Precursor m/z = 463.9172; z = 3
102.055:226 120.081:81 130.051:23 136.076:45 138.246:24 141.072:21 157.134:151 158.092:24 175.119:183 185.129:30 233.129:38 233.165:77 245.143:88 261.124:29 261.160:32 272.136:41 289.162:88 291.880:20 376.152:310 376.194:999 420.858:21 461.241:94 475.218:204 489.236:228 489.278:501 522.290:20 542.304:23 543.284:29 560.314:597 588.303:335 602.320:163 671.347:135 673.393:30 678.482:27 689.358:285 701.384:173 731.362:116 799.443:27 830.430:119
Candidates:
- VPYDILEAISNR (0.99)
Mass error: -0.2 ppm
Share of listed intensity explained: 92%
From protein: GMP synthase [glutamine-hydrolyzing] (guaA, P49057)
Position in protein: 505-516
Protein's organism: Synechocystis sp.
Precursor neutral mass: 1388.730 Da
Order taken from the database: V1-D4
What each peak is: 175.119 y1, 289.162 y2, 376.194 y3, 489.278 y4, 245.143 y4 2+, 560.314 y5, 689.358 y6, 475.218 b4, 588.303 b5, 701.384 b6, 830.430 b7, 158.092 y1-NH3, 272.136 y2-NH3, 542.304 y5-H2O, 543.284 y5-NH3, 671.347 y6-H2O, 673.393 a6, 157.134 internal-AI-CO, 185.129 internal-AI, 233.129 internal-PY-CO, 261.124 internal-PY, 376.152 internal-PYD, 489.236 internal-PYDI, 602.320 internal-PYDIL, 731.362 internal-PYDILE, 102.055 imm. E, 136.076 imm. Y

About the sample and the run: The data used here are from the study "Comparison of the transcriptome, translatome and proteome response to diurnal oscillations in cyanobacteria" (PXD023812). Source species: Synechocystis sp. PCC 6803 substr. GT-I. Sample conditions: strain: PCC 6803 substrain GT-I; material: cells; medium: BG-11; setting: turbidostat photobioreactor, artificial day-night light regime, 7% CO2. enzyme=trypsin. Which instrument and fragmentation? Q Exactive HF and HCD.